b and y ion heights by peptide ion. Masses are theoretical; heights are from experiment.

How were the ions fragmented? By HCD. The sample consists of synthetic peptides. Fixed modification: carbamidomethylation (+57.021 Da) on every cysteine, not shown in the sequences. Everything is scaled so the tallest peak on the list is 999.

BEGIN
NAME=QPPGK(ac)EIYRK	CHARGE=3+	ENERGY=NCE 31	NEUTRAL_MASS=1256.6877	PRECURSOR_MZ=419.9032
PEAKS
- 147.113 | 120 "y1+"
- 233.642 | 10 "y3++"
- 290.184 | 80 "y4++"
- 303.214 | 70 "y2+"
- 439.758 | 100 "y6++"
- 466.277 | 410 "y3+"
- 468.269 | 210 "y7++"
- 516.795 | 999 "y8++"
- 556.298 | 10 "b9++"
- 565.322 | 40 "y9++"
- 579.361 | 330 "y4+"
- 708.404 | 370 "y5+"
- 878.509 | 80 "y6+"
- 935.531 | 270 "y7+"
- 1032.584 | 10 "y8+"
END

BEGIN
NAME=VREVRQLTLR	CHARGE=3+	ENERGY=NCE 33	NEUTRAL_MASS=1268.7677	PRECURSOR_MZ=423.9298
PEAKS
- 175.119 | 999 "y1+"
- 256.177 | 154 "b2+"
- 288.203 | 192 "y2+"
- 320.698 | 307 "b5++"
- 384.727 | 154 "b6++"
- 385.219 | 461 "b3+"
- 389.251 | 423 "y3+"
- 393.751 | 38 "y6++"
- 441.269 | 77 "b7++"
- 443.285 | 692 "y7++"
- 484.288 | 192 "b4+"
- 491.793 | 384 "b8++"
- 502.335 | 346 "y4+"
- 507.806 | 538 "y8++"
- 548.335 | 192 "b9++"
- 630.393 | 307 "y5+"
- 640.389 | 115 "b5+"
END

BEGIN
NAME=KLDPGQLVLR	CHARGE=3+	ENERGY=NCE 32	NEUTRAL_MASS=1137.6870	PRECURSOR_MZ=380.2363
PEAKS
- 175.119 | 779 "y1+"
- 194.139 | 20 "y3++"
- 227.637 | 10 "b4++"
- 242.186 | 70 "b2+"
- 256.147 | 20 "b5++"
- 288.203 | 689 "y2+"
- 357.213 | 989 "b3+"
- 387.271 | 999 "y3+"
- 454.266 | 50 "b4+"
- 500.355 | 819 "y4+"
- 511.287 | 250 "b5+"
- 628.414 | 90 "y5+"
- 639.346 | 210 "b6+"
- 685.436 | 40 "y6+"
- 752.430 | 40 "b7+"
END

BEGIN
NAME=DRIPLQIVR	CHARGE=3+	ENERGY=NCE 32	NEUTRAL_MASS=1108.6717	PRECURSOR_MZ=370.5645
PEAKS
- 175.119 | 230 "y1+"
- 241.640 | 40 "b4++"
- 272.135 | 270 "b2+"
- 274.187 | 160 "y2+"
- 385.219 | 999 "b3+"
- 387.271 | 340 "y3+"
- 482.272 | 30 "b4+"
- 515.330 | 310 "y4+"
- 595.356 | 190 "b5+"
- 628.414 | 20 "y5+"
- 723.415 | 30 "b6+"
END

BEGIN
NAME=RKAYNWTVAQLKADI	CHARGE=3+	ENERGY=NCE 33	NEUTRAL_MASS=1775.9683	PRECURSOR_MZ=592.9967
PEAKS
- 132.102 | 370 "y1+"
- 410.217 | 140 "b6++"
- 446.261 | 749 "y4+"
- 460.741 | 380 "b7++"
- 510.275 | 250 "b8++"
- 519.304 | 130 "b4+"
- 545.793 | 80 "b9++"
- 559.345 | 480 "y5+"
- 609.823 | 90 "b10++"
- 633.347 | 370 "b5+"
- 687.404 | 280 "y6+"
- 730.412 | 90 "b12++"
- 758.441 | 999 "y7+"
- 819.426 | 220 "b6+"
- 823.444 | 230 "b14++"
- 857.509 | 529 "y8+"
- 920.474 | 230 "b7+"
- 958.557 | 210 "y9+"
- 1019.542 | 100 "b8+"
- 1090.579 | 90 "b9+"
END

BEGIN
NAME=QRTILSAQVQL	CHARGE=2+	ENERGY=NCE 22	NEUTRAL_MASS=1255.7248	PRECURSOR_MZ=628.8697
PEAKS
- 132.102 | 36 "y1+"
- 260.160 | 553 "y2+"
- 285.167 | 18 "b2+"
- 359.229 | 196 "y3+"
- 385.730 | 18 "b7++"
- 449.759 | 518 "b8++"
- 487.287 | 54 "y4+"
- 499.299 | 642 "b4+"
- 558.325 | 54 "y5+"
- 563.322 | 785 "b10++"
- 612.383 | 285 "b5+"
- 645.357 | 89 "y6+"
- 699.415 | 107 "b6+"
- 758.441 | 36 "y7+"
- 770.452 | 178 "b7+"
- 898.510 | 606 "b8+"
- 997.579 | 999 "b9+"
- 1125.637 | 36 "b10+"
END

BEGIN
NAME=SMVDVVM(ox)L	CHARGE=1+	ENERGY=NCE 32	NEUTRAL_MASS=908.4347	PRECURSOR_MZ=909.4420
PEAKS
- 219.080 | 609 "b2+"
- 279.137 | 549 "y2+"
- 318.148 | 250 "b3+"
- 378.206 | 320 "y3+"
- 433.175 | 999 "b4+"
- 477.274 | 10 "y4+"
- 532.244 | 509 "b5+"
- 631.312 | 120 "b6+"
- 778.347 | 10 "b7+"
END